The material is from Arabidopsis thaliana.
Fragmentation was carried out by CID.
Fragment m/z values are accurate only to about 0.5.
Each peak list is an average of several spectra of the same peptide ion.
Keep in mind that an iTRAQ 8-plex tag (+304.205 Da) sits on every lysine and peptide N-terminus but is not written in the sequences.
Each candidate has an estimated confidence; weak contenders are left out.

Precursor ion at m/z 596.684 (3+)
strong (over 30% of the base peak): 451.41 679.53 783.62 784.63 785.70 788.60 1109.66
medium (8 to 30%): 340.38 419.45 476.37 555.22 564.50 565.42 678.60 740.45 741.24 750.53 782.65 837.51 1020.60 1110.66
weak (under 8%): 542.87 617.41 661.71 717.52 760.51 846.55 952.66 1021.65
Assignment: LIGEAYSAIDK [confident]
Modifications: only the fixed ones; Formula: C67[13C]14H134N18[15N]2O24; Share of listed intensity explained: 58%; Protein: Small ribosomal subunit protein bS20c (RPS20, Q9ASV6)
Peak annotations: 340.38 y3^2; 419.45 y5^2; 451.41 y1; 476.37 b6^2; 555.22 b8^2; 679.53 y3; 717.52 b4; 750.53 y4; 760.51 a5; 788.60 b5; 837.51 y5; 1020.60 b7-H2O; 1021.65 b7-H2O M+1; 1109.66 b8; 1110.66 b8 M+1